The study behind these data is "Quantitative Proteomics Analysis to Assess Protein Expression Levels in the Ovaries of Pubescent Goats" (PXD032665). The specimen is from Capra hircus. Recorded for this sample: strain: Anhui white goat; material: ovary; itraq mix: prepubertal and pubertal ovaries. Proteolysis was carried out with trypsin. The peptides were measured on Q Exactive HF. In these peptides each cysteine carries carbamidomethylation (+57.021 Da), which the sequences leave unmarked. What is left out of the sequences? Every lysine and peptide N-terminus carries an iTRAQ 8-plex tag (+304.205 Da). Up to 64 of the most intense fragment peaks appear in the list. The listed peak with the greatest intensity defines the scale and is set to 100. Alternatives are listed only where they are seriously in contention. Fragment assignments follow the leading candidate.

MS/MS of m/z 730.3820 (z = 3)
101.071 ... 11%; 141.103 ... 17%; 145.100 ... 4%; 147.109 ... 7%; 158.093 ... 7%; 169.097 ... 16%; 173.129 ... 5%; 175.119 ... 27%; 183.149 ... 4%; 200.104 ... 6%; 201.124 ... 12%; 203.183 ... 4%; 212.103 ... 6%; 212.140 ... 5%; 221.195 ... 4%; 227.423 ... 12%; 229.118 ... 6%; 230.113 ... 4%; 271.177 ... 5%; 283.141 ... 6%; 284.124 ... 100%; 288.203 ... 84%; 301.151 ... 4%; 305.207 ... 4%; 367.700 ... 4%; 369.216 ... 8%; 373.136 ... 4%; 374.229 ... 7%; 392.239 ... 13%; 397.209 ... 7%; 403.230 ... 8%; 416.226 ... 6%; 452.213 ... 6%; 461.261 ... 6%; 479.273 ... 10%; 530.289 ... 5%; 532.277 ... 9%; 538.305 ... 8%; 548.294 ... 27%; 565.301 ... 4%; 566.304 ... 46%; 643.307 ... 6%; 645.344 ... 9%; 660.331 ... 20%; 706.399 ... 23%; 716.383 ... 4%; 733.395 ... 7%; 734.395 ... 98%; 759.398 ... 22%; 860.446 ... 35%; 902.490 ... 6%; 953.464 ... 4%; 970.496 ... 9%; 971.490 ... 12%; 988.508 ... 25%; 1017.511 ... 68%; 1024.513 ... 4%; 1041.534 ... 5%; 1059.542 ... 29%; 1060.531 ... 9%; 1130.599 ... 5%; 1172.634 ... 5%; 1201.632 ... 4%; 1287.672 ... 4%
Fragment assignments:
| m/z | ion |
|---|---|
| 101.071 | Q immonium |
| 141.103 | int. PA-CO |
| 158.093 | y1-NH3 |
| 169.097 | int. PA |
| 173.129 | int. TV-CO |
| 175.119 | y1 |
| 200.104 | int. AQ |
| 201.124 | int. TV |
| 212.103 | int. QT-H2O |
| 229.118 | int. DI |
| 230.113 | int. QT |
| 271.177 | y2-NH3 |
| 283.141 | int. AQT-H2O |
| 284.124 | int. PAD |
| 288.203 | y2 |
| 301.151 | int. AQT |
| 373.136 | int. QED |
| 392.239 | b1 |
| 397.209 | int. PADI |
| 403.230 | y3 |
| 452.213 | int. PAPAD |
| 461.261 | b2-H2O |
| 479.273 | b2 |
| 532.277 | y4 |
| 538.305 | a3 |
| 548.294 | b3-H2O |
| 565.301 | int. PAPADI |
| 566.304 | b3 |
| 643.307 | y5-NH3 |
| 645.344 | b4-H2O |
| 660.331 | y5 |
| 706.399 | a5 |
| 716.383 | b5-H2O |
| 734.395 | b5 |
| 759.398 | y6 |
| 860.446 | y7 |
| 902.490 | b7 |
| 970.496 | y8-H2O |
| 971.490 | y8-NH3 |
| 988.508 | y8 |
| 1017.511 | b8 |
| 1041.534 | y9-H2O |
| 1059.542 | y9 |
| 1130.599 | b9 |
| 1172.634 | y10 |
| 1201.632 | b10 |
| 1287.672 | y11 |
Plausible peptides:
* SSSPAPADIAQTVQEDLR	secure, 99%
Chemical formula: C85[13C]7H153N26[15N]O34 | Mass error: -1.7 ppm | Matched intensity: 90% | Cleavages seen: 15 of 17 | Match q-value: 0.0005 | Source protein: Ras GTPase-activating protein-binding protein 1 (G3BP1, A0A452ESU0) | Species: Capra hircus | Observed mass: 2188.124 Da